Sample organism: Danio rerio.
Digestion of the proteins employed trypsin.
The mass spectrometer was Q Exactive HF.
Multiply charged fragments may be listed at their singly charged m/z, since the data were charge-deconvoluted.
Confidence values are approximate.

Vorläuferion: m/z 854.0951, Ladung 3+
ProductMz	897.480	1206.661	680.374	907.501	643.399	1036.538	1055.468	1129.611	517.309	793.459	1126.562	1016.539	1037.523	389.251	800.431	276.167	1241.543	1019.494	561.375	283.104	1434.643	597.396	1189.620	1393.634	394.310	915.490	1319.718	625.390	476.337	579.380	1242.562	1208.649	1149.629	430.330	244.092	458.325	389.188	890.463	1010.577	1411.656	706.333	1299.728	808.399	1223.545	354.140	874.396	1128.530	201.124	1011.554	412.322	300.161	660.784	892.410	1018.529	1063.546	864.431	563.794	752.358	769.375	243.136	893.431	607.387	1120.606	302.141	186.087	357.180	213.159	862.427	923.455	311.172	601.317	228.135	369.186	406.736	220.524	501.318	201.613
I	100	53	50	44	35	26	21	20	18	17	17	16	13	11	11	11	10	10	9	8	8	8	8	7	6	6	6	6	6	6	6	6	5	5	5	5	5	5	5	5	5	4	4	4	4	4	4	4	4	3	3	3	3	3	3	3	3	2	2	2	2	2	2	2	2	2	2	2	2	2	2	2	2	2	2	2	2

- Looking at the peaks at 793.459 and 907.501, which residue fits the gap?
  Measured gap 114.042 versus residue mass 114.043: a match to asparagine (N).

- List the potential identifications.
    IGFGTTEGEYWLGLENLYQLTR (99%)

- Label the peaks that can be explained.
  228.135 is int NL, 243.136 is int LE, 244.092 is int EN, 276.167 is y2, 357.180 is int LEN, 389.251 is y3, 517.309 is y4, 680.374 is y5, 793.459 is y6, 874.396 is b9-H2O, 892.410 is b9, 907.501 is y7, 1018.529 is y8-H2O, 1036.538 is y8, 1055.468 is b10, 1149.629 is y9, 1189.620 is y10-NH3, 1206.661 is y10, 1223.545 is b11-H2O, 1241.543 is b11, 1393.634 is b13-H2O, 1411.656 is b13